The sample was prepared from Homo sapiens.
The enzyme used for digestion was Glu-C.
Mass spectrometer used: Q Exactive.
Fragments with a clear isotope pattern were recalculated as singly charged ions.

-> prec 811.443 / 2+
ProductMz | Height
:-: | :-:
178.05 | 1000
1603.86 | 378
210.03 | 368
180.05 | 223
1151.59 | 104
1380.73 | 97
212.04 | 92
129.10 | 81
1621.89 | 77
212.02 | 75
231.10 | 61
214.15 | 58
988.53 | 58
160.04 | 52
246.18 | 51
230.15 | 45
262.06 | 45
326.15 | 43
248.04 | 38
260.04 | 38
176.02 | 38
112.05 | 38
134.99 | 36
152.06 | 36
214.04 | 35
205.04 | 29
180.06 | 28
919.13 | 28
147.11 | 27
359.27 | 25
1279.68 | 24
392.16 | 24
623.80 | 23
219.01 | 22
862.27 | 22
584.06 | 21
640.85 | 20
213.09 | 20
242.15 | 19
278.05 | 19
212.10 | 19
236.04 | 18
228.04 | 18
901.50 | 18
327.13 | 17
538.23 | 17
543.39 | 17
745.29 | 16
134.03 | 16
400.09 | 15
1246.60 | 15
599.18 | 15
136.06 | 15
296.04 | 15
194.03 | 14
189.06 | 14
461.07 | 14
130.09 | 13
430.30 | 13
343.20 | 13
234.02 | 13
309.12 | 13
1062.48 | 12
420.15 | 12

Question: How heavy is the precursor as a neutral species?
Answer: The calculation (m/z − 1.00728) × 2 returns 1620.871 Da.

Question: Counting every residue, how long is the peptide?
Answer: 15 residues in total.

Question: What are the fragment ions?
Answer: y1+ (147.11) | y2+ (246.18) | y3+ (359.27) | y4+ (430.30) | y5+ (543.39) | y9+ (901.50) | y10+ (988.53) | y11+ (1151.59) | y12+ (1279.68) | y13+ (1380.73) | b2+ (242.15) | b3+ (343.20) | y1-H2O+ (129.10) | y1-NH3+ (130.09) | b10-NH3+ (1062.48) | b12-NH3+ (1246.60) | b12-NH3++ (623.80) | a2+ (214.15)

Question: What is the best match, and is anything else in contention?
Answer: QITKYSGEGDLAIVK (99%)

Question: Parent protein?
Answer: Glutamyl endopeptidase (sspA, P0C1U8, Staphylococcus aureus), residues 152 to 166.

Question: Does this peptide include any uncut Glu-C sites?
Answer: Missed cleavage count: 1; located after E8.